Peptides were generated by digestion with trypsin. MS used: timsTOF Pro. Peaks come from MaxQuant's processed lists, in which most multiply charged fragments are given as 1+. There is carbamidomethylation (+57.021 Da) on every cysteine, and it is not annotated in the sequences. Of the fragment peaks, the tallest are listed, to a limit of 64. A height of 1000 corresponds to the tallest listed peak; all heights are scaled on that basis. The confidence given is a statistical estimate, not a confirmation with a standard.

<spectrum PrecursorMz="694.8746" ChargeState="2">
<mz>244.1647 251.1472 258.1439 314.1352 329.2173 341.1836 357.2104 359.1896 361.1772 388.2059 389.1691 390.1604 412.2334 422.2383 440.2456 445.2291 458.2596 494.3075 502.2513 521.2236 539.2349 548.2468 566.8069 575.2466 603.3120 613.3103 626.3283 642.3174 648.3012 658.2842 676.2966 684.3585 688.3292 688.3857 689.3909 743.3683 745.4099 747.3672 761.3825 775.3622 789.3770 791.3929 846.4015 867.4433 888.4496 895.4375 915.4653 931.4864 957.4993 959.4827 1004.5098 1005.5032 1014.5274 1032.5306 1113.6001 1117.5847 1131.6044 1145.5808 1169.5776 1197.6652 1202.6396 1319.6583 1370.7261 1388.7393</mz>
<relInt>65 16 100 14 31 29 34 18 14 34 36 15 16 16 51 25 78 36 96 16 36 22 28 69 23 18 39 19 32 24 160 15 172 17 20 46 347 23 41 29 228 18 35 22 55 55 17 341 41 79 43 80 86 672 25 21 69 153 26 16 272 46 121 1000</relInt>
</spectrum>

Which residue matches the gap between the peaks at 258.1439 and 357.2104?
They sit 99.0665 apart, and that matches valine (V) (residue mass 99.0684).

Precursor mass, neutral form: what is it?
Computed: 1387.735 Da. Method: (m/z − 1.00728) × 2.

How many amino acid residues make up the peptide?
13 amino acid residues.

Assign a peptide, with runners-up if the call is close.
- SVAVTWGGHHIPK (confident)

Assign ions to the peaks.
244.16 → y2
494.31 → y4
688.39 → y6
745.41 → y7
931.49 → y8
1032.53 → y9
1131.60 → y10
1202.64 → y11
258.14 → b3
357.21 → b4
458.26 → b5
895.44 → b9
1145.58 → b11
1014.53 → y9-H2O
1113.60 → y10-H2O
440.25 → b5-H2O
626.33 → b6-H2O
329.22 → a4
867.44 → a9
1117.58 → a11
1388.74 → parent
251.15 → int. HI
388.21 → int. HHI
389.17 → int. GGHH
445.23 → int. GHHI

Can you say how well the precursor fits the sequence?
Theory gives m/z 694.8753; the error is then -1.0 ppm.

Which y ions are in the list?
y2, y4, y6, y7, y8, y9, y10 and y11.

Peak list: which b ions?
b3, b4, b5, b9 and b11.